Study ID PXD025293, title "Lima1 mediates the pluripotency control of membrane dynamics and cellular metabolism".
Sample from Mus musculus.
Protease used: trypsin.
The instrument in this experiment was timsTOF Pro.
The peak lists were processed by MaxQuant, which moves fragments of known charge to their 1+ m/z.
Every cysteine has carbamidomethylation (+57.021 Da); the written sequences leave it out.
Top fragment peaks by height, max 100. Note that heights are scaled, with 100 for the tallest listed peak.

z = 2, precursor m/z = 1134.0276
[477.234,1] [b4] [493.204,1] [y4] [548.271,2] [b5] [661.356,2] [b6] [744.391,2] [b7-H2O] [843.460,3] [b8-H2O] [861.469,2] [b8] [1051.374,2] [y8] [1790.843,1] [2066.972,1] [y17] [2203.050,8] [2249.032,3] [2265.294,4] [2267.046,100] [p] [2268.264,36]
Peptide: EALYALTVLEICM(+15.99)NHCGEK
P(correct): 90%
Formula: C96H155N25O32S3; Calculated mass: 2266.0432 Da; Intensity explained: 69%; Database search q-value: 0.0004; Organism: Mus musculus